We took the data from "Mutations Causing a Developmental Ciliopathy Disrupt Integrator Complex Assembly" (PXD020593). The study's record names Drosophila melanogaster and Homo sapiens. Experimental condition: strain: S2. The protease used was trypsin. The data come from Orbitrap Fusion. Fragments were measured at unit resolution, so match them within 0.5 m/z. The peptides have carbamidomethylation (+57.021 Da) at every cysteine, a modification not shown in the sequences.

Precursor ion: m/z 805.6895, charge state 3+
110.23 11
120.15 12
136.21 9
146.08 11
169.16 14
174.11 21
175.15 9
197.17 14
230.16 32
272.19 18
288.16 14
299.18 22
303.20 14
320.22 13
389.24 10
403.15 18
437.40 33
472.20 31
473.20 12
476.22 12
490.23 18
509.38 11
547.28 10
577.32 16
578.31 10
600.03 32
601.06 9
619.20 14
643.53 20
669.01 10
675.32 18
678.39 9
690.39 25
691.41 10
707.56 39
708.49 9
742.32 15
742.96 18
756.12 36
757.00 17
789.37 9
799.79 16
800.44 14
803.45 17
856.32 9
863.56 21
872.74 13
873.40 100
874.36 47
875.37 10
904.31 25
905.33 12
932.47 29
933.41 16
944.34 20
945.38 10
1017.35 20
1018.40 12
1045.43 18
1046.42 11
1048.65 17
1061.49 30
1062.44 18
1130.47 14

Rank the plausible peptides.
[Acetyl]-MNDSFGDFNATQTAPTGAASNQK [99%]

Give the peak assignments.
873.40 y9
874.36 y9 isotope
437.40 y9++
472.20 b4-H2O
174.11 b1
944.34 y10
675.32 y7
403.15 b3
1045.43 y11
490.23 b4
799.79 precursor-H2O+++
619.20 b5-H2O
288.16 b2
473.20 b4-H2O isotope
120.15 immonium F
476.22 y4
146.08 a1
1046.42 y11 isotope
547.28 y5
389.24 y3
945.38 y10 isotope

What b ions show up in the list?
b1, b2, b3 and b4.

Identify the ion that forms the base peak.
The ion at m/z 873.40 is y9, corresponding to the last 9 residues (PTGAASNQK), charge 1+.

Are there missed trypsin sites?
None.